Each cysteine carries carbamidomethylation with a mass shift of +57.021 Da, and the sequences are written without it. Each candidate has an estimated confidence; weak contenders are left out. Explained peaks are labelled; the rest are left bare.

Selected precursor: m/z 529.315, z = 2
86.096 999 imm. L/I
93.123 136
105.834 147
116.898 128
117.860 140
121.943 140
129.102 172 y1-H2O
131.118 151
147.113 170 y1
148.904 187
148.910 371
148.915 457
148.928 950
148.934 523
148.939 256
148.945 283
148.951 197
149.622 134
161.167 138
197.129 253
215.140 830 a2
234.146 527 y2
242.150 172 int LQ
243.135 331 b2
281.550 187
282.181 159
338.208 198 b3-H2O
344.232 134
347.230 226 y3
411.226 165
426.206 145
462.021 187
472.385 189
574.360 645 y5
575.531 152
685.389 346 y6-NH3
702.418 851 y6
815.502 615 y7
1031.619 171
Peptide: ELLQNILSK, firm
Elemental formula: C47H84N12O15; Matched intensity: 50%; Neutral mass: 1056.615 Da; Order not shown by the fragments: E1-L2, N5-I6

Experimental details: The sample derives from Prevotella intermedia ATCC 25611 = DSM 20706. Sample details: strain: ATCC 25611. Proteolysis: trypsin. MS/MS acquired on Orbitrap Fusion Lumos.